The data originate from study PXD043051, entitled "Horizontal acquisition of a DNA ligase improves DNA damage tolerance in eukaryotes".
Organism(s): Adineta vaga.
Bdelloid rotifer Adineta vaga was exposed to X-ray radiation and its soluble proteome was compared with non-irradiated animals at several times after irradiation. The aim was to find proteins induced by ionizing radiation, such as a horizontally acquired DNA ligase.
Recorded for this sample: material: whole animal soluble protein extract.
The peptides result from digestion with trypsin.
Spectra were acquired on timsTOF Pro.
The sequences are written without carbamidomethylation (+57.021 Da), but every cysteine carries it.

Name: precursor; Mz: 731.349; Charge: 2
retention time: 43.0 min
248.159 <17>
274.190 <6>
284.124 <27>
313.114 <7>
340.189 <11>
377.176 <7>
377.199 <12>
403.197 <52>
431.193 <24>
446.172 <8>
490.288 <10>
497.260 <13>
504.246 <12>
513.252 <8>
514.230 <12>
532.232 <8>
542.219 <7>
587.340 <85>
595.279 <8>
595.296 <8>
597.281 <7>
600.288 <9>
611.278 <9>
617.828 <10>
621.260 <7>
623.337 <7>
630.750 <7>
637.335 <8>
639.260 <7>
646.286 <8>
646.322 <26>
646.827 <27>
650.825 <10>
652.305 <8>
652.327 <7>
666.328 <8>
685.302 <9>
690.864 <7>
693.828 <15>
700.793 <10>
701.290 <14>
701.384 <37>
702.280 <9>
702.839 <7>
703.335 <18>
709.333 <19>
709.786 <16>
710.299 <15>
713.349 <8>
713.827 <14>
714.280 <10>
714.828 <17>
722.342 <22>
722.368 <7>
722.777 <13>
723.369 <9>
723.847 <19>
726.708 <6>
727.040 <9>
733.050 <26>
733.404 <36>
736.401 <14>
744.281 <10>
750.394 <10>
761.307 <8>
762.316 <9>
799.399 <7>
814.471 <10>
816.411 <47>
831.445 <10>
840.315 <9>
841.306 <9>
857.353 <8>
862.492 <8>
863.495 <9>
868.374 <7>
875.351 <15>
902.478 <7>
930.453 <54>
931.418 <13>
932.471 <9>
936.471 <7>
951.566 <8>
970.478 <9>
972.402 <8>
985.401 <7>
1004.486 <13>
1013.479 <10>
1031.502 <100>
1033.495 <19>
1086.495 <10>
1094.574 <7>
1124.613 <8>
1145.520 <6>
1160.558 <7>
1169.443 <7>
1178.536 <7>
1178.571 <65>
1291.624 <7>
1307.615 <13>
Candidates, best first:
- GPEFTNDNPLETK 0.99
Modifications: none | Elemental formula: C63H96N16O24 | Bond coverage: 11 of 12 | Order not shown by the fragments: T12-K13
Fragment annotation: 248.159 -> y2, 284.124 -> b3, 340.189 -> int(PLE), 377.199 -> y3, 403.197 -> a4, 431.193 -> b4, 490.288 -> y4, 514.230 -> b5-H2O, 587.340 -> y5, 646.286 -> b6, 693.828 -> y12-H2O++, 701.384 -> y6, 702.839 -> y12++, 722.342 -> prec-H2O++, 744.281 -> b7-NH3, 761.307 -> b7, 816.411 -> y7, 875.351 -> b8, 930.453 -> y8, 972.402 -> b9, 1031.502 -> y9, 1160.558 -> y10-H2O, 1178.571 -> y10, 1307.615 -> y11